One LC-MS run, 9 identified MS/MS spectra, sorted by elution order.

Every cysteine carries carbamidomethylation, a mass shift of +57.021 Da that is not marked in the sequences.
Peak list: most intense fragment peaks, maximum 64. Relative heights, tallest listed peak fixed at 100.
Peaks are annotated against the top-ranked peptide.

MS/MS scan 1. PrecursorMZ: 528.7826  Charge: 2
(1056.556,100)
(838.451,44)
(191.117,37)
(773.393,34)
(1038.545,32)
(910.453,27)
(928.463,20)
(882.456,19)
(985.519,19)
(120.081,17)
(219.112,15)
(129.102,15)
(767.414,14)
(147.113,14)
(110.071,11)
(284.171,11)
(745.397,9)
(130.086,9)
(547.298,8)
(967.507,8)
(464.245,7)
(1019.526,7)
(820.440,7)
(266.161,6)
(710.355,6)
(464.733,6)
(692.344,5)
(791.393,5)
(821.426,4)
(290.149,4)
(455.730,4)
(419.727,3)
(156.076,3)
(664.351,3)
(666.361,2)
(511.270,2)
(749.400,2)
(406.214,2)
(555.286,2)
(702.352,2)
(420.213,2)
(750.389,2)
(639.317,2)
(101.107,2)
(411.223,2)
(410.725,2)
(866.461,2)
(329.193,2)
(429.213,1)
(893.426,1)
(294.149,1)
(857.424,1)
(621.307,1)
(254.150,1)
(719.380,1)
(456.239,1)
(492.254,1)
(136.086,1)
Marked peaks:
147.113  y1
284.171  y2
666.361  y5
767.414  y6
838.451  y7
419.727  y7++
985.519  y8
219.112  b2
290.149  b3
547.298  b5
773.393  b7
910.453  b8
455.730  b8++
129.102  y1-H2O
130.086  y1-NH3
266.161  y2-H2O
492.254  y4-H2O
749.400  y6-H2O
750.389  y6-NH3
820.440  y7-H2O
821.426  y7-NH3
410.725  y7-H2O++
967.507  y8-H2O
893.426  b8-NH3
191.117  a2
745.397  a7
882.456  a8
1056.556  prec
329.193  internal ATR
101.107  K immonium
110.071  H immonium
120.081  F immonium
411.223  y7-H2O++ isotope
Rank 1: AFATRPEHK
Confidence: very high, 99%
Not ruled out: nothing close
Calculated monoisotopic mass: 1055.5512 Da

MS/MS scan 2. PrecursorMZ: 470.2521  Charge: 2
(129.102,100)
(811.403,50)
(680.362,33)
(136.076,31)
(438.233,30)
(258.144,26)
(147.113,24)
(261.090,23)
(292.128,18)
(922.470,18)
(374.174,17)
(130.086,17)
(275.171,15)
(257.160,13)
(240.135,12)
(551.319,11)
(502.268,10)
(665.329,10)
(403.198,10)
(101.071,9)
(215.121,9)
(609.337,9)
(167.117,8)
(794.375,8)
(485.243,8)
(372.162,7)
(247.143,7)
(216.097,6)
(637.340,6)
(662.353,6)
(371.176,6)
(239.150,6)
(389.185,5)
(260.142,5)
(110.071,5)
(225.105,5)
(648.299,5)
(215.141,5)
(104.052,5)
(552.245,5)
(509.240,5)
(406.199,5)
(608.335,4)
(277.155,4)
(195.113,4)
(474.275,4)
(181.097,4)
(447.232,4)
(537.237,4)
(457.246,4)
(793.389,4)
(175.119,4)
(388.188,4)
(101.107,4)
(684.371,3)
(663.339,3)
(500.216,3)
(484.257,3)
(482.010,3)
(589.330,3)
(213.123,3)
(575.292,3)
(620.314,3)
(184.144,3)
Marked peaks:
147.113  y1
275.171  y2
438.233  y3
551.319  y4
680.362  y5
811.403  y6
406.199  y6++
260.142  b2
389.185  b3
502.268  b4
665.329  b5
793.389  b6
129.102  y1-H2O
130.086  y1-NH3
257.160  y2-H2O
258.144  y2-NH3
662.353  y5-H2O
663.339  y5-NH3
794.375  y6-NH3
371.176  b3-H2O
372.162  b3-NH3
484.257  b4-H2O
485.243  b4-NH3
648.299  b5-NH3
388.188  b6-H2O++
101.107  a1
474.275  a4
637.340  a5
261.090  internal ME
277.155  internal IY
292.128  internal YQ
374.174  internal MEI
537.237  internal MEIY
101.071  Q immonium
104.052  M immonium
136.076  Y immonium
Rank 1: KMEIYQK
Confidence: very high, 99%
Not ruled out: nothing close
Calculated monoisotopic mass: 938.4895 Da

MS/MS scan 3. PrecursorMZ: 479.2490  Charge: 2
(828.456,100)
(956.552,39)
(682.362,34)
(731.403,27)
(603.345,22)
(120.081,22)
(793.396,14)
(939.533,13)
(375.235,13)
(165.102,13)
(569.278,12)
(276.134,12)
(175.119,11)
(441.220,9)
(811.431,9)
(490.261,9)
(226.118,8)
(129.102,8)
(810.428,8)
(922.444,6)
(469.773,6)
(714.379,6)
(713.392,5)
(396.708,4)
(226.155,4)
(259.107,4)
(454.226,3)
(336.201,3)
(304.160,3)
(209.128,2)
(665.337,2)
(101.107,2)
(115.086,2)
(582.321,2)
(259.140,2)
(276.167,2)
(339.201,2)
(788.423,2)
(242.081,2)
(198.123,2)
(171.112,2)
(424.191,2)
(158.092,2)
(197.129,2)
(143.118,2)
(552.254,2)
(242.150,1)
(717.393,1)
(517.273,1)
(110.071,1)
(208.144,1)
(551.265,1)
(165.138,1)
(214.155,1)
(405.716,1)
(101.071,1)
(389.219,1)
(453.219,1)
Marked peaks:
175.119  y1
304.160  y2
441.220  y3
569.278  y4
682.362  y5
810.428  y6
405.716  y6++
276.134  b2
389.219  b3
517.273  b4
158.092  y1-NH3
424.191  y3-NH3
551.265  y4-H2O
552.254  y4-NH3
665.337  y5-NH3
793.396  y6-NH3
396.708  y6-H2O++
259.107  b2-NH3
101.071  Q immonium
110.071  H immonium
120.081  F immonium
Rank 1: FQLQHER
Confidence: very high, 99%
Not ruled out: nothing close
Calculated monoisotopic mass: 956.4828 Da

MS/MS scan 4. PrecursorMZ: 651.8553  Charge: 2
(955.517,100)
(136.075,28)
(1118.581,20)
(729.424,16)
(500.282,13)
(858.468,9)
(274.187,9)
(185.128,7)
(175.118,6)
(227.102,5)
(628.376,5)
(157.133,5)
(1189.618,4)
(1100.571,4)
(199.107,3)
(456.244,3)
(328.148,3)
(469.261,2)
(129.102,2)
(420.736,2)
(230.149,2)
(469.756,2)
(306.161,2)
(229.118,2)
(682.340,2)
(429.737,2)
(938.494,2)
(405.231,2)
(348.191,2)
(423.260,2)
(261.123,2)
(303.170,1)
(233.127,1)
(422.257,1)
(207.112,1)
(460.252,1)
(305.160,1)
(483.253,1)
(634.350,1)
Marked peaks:
175.118  y1
274.187  y2
500.282  y4
628.376  y5
729.424  y6
858.468  y7
429.737  y7++
955.517  y8
1118.581  y9
1189.618  y10
185.128  b2
348.191  b3
483.253  y4-NH3
420.736  y7-H2O++
938.494  y8-NH3
469.261  y8-H2O++
1100.571  y9-H2O
157.133  a2
199.107  internal PE-CO
227.102  internal PE
229.118  internal EV
230.149  internal TK
233.127  internal YP-CO
261.123  internal YP
328.148  internal PET
456.244  internal PETK
682.340  internal PETKPE
136.075  Y immonium
Rank 1: LAYPETKPEVR
Confidence: very high, 99%
Not ruled out: nothing close
Calculated monoisotopic mass: 1301.6980 Da

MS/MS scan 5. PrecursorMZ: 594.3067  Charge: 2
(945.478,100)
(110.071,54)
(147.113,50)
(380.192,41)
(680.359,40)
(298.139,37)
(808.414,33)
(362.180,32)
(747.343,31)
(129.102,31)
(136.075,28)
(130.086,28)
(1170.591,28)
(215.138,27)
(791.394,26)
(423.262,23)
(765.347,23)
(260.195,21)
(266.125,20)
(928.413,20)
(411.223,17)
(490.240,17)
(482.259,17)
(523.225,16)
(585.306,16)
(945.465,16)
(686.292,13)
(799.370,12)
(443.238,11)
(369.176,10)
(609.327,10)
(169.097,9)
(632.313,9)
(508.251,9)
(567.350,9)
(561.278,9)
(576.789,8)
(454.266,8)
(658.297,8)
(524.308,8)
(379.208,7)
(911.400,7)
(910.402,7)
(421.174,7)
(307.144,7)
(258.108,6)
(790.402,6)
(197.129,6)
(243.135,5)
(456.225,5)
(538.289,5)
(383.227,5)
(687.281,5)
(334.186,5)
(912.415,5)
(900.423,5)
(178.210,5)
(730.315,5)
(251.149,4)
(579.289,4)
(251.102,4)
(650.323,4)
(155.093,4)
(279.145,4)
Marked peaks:
147.113  y1
260.195  y2
423.262  y3
538.289  y4
609.327  y5
680.359  y6
808.414  y7
945.478  y8
243.135  b2
380.192  b3
508.251  b4
579.289  b5
650.323  b6
765.347  b7
928.413  b8
129.102  y1-H2O
130.086  y1-NH3
790.402  y7-H2O
791.394  y7-NH3
362.180  b3-H2O
490.240  b4-H2O
561.278  b5-H2O
632.313  b6-H2O
747.343  b7-H2O
910.402  b8-H2O
911.400  b8-NH3
215.138  a2
900.423  a8
585.306  prec-H2O++
251.149  internal IH
258.108  internal AAD
266.125  internal HQ
379.208  internal IHQ
421.174  internal AADY
110.071  H immonium
136.075  Y immonium
Rank 1: EIHQAADYLK
Confidence: very high, 99%
Not ruled out: nothing close
Calculated monoisotopic mass: 1186.5982 Da

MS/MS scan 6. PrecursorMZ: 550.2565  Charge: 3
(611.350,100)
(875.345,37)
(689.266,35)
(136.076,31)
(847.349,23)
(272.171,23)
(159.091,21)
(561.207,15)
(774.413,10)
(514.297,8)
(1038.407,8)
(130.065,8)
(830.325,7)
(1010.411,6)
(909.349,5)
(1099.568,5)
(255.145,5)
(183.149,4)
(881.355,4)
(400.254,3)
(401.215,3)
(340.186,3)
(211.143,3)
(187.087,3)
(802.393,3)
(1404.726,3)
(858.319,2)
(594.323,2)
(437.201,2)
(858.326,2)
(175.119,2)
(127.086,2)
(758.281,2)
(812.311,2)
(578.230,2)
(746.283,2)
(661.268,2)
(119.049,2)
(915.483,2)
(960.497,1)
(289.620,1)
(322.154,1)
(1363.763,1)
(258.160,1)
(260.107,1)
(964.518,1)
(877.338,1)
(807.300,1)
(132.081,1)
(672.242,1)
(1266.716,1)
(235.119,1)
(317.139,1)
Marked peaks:
175.119  y1
272.171  y2
401.215  y3
514.297  y4
611.350  y5
774.413  y6
960.497  y7
317.139  b2
561.207  b4
689.266  b5
875.345  b6
1038.407  b7
255.145  y2-NH3
594.323  y5-NH3
672.242  b5-NH3
858.319  b6-NH3
661.268  a5
847.349  a6
1010.411  a7
183.149  internal PL-CO
211.143  internal PL
340.186  internal PLE
136.076  Y immonium
159.091  W immonium
Rank 1: CREDQWYPLEPR
Confidence: very high, 99%
Not ruled out: nothing close
Calculated monoisotopic mass: 1647.7464 Da

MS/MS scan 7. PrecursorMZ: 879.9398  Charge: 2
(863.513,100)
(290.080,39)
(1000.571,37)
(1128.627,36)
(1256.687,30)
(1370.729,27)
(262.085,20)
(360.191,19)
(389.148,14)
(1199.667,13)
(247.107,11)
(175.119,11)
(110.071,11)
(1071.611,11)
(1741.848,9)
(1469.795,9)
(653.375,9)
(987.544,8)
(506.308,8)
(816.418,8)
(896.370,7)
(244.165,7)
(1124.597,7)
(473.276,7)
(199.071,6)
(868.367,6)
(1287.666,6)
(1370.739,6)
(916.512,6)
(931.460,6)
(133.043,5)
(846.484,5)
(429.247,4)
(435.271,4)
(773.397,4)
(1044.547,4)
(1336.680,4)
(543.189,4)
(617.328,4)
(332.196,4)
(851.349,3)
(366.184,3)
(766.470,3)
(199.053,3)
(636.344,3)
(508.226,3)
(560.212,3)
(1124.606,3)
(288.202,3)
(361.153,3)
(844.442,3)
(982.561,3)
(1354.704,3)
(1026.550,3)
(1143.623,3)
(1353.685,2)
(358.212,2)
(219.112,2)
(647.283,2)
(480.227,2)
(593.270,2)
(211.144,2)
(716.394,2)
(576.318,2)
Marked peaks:
175.119  y1
288.202  y2
435.271  y3
506.308  y4
653.375  y5
863.513  y7
1000.571  y8
1071.611  y9
1128.627  y10
1199.667  y11
1256.687  y12
1370.729  y13
1469.795  y14
290.080  b2
389.148  b3
560.212  b5
896.370  b9
636.344  y5-NH3
846.484  y7-NH3
543.189  b5-NH3
133.043  a1
262.085  a2
361.153  a3
868.367  a9
211.144  internal PL
219.112  internal FA
332.196  internal LFA
358.212  internal PLF
429.247  internal PLFA
576.318  internal PLFAF
110.071  H immonium
Rank 1: CEVNGAGAHPLFAFLR
Confidence: very high, 99%
Not ruled out: nothing close
Calculated monoisotopic mass: 1757.8672 Da

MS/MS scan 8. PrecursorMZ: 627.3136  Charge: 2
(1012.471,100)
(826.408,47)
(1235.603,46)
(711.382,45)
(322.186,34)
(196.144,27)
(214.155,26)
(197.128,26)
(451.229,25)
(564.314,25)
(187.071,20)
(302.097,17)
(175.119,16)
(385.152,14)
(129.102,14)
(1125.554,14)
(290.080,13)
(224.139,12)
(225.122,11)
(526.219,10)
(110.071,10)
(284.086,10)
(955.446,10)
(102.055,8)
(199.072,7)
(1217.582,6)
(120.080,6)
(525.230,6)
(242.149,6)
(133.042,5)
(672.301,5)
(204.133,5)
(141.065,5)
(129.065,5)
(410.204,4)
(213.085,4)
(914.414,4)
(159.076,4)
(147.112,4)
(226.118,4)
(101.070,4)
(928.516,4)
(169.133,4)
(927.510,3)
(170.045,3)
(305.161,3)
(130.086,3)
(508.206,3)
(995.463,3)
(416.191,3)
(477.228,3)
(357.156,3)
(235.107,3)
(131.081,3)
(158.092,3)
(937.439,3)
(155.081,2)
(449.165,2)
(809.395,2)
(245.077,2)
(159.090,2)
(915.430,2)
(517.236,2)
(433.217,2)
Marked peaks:
175.119  y1
322.186  y2
451.229  y3
564.314  y4
711.382  y5
826.408  y6
955.446  y7
1012.471  y8
1125.554  y9
242.149  b2
158.092  y1-NH3
305.161  y2-NH3
433.217  y3-H2O
937.439  y7-H2O
224.139  b2-H2O
225.122  b2-NH3
410.204  b4-H2O
525.230  b5-H2O
672.301  b6-H2O
101.070  a1
214.155  a2
159.076  internal GE-CO
187.071  internal GE
245.077  internal ED
284.086  internal GED-H2O
302.097  internal GED
449.165  internal GEDF
102.055  E immonium
120.080  F immonium
Rank 1: QLGEDFIEFR
Confidence: very high, 99%
Not ruled out: nothing close
Calculated monoisotopic mass: 1252.6088 Da

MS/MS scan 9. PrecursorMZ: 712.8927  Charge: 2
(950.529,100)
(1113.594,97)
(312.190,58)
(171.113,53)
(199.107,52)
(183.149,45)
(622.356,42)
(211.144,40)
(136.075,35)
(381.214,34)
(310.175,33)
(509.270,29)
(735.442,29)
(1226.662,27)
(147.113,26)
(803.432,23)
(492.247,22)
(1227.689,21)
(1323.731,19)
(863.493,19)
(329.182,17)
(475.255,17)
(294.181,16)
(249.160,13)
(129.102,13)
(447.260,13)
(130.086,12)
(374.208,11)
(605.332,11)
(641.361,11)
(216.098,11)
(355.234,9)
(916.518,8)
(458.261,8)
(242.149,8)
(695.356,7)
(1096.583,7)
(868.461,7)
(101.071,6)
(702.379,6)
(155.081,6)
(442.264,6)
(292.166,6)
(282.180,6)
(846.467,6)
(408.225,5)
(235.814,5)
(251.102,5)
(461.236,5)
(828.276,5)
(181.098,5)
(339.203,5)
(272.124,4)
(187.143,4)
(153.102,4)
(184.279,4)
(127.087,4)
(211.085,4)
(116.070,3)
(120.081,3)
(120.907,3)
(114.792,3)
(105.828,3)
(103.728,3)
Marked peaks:
147.113  y1
310.175  y2
381.214  y3
509.270  y4
622.356  y5
735.442  y6
863.493  y7
950.529  y8
1113.594  y9
1323.731  y11
199.107  b2
312.190  b3
475.255  b4
803.432  b7
916.518  b8
129.102  y1-H2O
130.086  y1-NH3
292.166  y2-H2O
492.247  y4-NH3
605.332  y5-NH3
846.467  y7-NH3
181.098  b2-H2O
294.181  b3-H2O
171.113  a2
447.260  a4
183.149  internal PL-CO
211.144  internal PL
216.098  internal SQ
242.149  internal QL
251.102  internal YS
329.182  internal SQL
355.234  internal QLL
374.208  internal PLY
442.264  internal SQLL
461.236  internal PLYS
702.379  internal PLYSQL
101.071  Q immonium
136.075  Y immonium
Rank 1: TPLYSQLLQAYK
Confidence: very high, 99%
Not ruled out: nothing close
Calculated monoisotopic mass: 1423.7711 Da

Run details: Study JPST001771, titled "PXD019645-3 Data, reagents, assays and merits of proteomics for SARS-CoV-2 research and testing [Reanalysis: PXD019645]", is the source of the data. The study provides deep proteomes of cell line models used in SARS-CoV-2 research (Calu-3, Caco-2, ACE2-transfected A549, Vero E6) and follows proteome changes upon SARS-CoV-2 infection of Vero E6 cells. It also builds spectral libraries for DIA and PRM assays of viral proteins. Protease used: trypsin. For these measurements the instrument was Orbitrap Fusion Lumos.